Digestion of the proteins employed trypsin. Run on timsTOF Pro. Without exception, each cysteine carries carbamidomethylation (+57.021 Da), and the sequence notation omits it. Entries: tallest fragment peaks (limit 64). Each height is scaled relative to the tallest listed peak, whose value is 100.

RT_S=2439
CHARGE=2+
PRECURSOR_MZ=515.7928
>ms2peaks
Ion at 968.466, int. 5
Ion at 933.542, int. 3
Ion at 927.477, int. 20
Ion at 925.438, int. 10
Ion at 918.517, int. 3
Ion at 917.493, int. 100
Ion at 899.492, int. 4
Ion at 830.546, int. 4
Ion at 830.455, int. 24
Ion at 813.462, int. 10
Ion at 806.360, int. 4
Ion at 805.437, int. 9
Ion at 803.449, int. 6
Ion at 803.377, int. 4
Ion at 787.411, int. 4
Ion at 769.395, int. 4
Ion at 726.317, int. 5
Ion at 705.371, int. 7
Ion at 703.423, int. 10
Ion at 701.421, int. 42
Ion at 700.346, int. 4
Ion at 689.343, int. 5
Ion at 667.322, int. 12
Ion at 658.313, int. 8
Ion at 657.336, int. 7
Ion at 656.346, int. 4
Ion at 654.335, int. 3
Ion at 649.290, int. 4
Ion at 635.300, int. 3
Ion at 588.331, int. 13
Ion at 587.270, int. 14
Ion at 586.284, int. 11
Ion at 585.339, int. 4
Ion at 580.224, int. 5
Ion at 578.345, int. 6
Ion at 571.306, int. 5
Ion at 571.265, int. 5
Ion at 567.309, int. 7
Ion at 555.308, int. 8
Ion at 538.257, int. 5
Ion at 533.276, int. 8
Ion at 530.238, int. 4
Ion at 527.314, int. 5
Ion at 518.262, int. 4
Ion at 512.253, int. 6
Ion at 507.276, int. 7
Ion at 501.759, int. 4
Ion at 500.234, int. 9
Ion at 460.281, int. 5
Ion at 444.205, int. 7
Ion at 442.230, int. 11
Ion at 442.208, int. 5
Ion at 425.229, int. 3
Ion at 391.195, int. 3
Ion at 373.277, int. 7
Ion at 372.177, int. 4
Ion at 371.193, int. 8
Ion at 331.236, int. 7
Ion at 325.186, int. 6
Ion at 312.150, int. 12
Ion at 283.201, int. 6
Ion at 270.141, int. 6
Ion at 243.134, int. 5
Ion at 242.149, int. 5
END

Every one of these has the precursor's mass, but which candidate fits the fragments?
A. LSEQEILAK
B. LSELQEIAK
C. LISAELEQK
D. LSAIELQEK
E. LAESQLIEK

Choose B, LSELQEIAK.

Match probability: 99%
Ions assigned:
- b3-H2O+, 312.150
- y3+, 331.236
- int. ELQ, 371.193
- int. QEIA, 442.230
- y4+, 460.281
- int. ELQE, 500.234
- precursor-NH3++, 507.276
- b5+, 571.306
- y5+, 588.331
- b6+, 700.346
- y6+, 701.421
- y7+, 830.455
- y8-H2O+, 899.492
- y8+, 917.493